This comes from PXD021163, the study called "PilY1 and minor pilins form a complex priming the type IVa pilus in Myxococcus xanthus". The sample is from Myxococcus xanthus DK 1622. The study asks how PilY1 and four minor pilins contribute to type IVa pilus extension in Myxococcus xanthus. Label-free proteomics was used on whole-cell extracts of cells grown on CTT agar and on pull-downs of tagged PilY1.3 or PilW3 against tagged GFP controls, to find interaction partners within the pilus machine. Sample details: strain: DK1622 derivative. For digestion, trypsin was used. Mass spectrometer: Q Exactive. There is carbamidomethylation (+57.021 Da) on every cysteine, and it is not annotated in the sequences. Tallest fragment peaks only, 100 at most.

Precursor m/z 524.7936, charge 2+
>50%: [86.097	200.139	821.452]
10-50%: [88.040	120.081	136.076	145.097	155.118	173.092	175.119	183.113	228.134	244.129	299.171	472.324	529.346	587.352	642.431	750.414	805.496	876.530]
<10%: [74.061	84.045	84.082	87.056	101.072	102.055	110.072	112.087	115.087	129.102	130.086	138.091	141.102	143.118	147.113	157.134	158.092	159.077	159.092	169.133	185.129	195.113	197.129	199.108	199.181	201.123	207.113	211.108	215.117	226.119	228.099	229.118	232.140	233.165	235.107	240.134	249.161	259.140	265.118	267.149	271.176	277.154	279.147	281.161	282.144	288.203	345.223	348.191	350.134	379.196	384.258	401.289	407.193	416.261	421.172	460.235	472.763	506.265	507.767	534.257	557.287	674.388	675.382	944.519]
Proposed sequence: NLAYDALLR (prob. 0.99)
Modifications: none
Formula: C47H77N13O14
Calculated mass: 1047.5713 Da
Error: +1.3 ppm
Intensity explained: 57%
Bond coverage: 7 of 8
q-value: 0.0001
Protein: Uncharacterized protein (MXAN_0144, Q1DFZ6)
Observed mass: 1047.573 Da
Peak labels:
  200.139 a2
  86.097 L/I immonium
  821.452 y7
  228.134 b2
  750.414 y6
  472.324 y4
  175.119 y1
  136.076 Y immonium
  88.040 D immonium
  587.352 y5
  299.171 b3
  207.113 internal AY-CO
  211.108 b2-NH3
  157.134 internal LA-CO
  350.134 internal AYD
  235.107 internal AY
  282.144 b3-NH3
  185.129 internal LA
  271.176 a3
  87.056 a1
  158.092 y1-NH3
  288.203 y2
  401.289 y3
  112.087 R-NH3 immonium
  421.172 internal AYDA
  384.258 y3-NH3
  348.191 internal LAY
  281.161 b3-H2O
Probably co-isolated: TAAYILAIGR, 2+, precursor 524.81. Ions: b2 173.092, y2 232.140, b3 244.129, y3 345.223, b4 407.193, y4 416.261, y5 529.346, y6 642.431, y7 805.496, y8 876.530